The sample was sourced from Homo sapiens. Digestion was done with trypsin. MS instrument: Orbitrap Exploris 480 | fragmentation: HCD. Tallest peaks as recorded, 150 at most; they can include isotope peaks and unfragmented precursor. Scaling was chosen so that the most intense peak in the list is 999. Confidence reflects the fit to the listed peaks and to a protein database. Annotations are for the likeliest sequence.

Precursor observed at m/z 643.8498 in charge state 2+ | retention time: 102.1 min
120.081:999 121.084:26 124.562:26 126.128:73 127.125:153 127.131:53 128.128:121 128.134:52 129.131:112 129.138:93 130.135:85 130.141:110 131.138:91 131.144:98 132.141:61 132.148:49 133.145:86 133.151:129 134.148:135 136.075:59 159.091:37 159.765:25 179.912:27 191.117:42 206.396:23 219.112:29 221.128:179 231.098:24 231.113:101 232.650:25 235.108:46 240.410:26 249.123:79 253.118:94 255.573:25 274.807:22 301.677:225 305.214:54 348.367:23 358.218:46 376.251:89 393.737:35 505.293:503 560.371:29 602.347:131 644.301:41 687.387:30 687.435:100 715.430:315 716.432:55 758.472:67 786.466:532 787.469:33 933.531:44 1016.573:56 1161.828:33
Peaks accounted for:
imm. F: 120.081
b5: 786.466
b2: 505.293
b4: 715.430
internal-FT-CO: 221.128
reporter: 127.125
reporter: 134.148
b3: 602.347
reporter: 133.151
reporter: 128.128
reporter: 129.131
reporter: 130.141
internal-FT-H2O: 231.113
a4: 687.435
reporter: 131.144
y2: 253.118
reporter: 129.138
reporter: 131.138
b1: 376.251
reporter: 133.145
reporter: 130.135
internal-FT: 249.123
reporter: 126.128
a5: 758.472
reporter: 132.141
b7-H2O: 1016.573
b4 M+1: 716.432
whole tag: 305.214
reporter: 127.131
reporter: 128.134
reporter: 132.148
y2-H2O: 235.108
b6: 933.531
internal-AF-CO: 191.117
b5 M+1: 787.469
internal-AF: 219.112
imm. F M+1: 121.084
Call: (tmtpro)-AEPLAFTFS
Estimated confidence: 99%
Modifications: a TMTpro tag on the N-terminus; Molecular formula: C55[13C]7H92N10[15N]2O17; Calculated mass: 1285.6879 Da; Error: -2.2 ppm; Cleavages seen: 7 of 8; From protein: Apolipoprotein B-100 (APOB, P04114); Location: 1935-1943; Measured neutral mass: 1285.685 Da; Cleavage: one end was not made by the enzyme; Order taken from the database: F8-S9